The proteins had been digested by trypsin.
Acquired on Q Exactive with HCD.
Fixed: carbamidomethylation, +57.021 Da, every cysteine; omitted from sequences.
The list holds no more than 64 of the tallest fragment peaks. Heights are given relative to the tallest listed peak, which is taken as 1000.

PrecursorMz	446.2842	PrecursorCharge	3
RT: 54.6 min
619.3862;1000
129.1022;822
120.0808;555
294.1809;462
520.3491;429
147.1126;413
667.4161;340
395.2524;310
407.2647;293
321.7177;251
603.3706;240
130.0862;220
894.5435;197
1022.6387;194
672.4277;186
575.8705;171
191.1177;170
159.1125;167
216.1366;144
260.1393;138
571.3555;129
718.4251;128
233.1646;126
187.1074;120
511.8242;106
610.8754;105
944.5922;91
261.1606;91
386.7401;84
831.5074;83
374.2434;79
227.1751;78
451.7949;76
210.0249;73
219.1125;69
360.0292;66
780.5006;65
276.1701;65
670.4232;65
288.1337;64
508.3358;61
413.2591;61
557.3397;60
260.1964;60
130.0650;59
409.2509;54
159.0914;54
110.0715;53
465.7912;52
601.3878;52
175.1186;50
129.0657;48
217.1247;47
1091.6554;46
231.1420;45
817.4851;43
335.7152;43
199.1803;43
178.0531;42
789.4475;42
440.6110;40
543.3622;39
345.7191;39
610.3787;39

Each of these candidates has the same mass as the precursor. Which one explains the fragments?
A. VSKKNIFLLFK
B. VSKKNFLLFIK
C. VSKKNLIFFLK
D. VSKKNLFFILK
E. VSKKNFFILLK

(A)
Matched b and y ions: 18 for A, 15 for B, 15 for C, 16 for D and 10 for E.

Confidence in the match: almost certain, 99%
Peak assignments: y1 at 147.11, y2 at 294.18, y3 at 407.26, y4 at 520.35, y5 at 667.42, y6 at 780.50, y7 at 894.54, y8 at 1022.64, y8^2 at 511.82, y9^2 at 575.87, y10^2 at 619.39, y10^3 at 413.26, b2 at 187.11, b5 at 557.34, b6 at 670.42, b6^2 at 335.72, b7 at 817.49, b7^2 at 409.25, b8^2 at 465.79, y1-18 at 129.10, y1-17 at 130.09, y2-18 at 276.17, y10-18^2 at 610.38, y10-17^2 at 610.88, a2 at 159.11, precursor-17^3 at 440.61, internal LL-28 at 199.18, internal LL at 227.18, internal IF-28 at 233.16, internal IF at 261.16, internal IFL at 374.24, imm. F at 120.08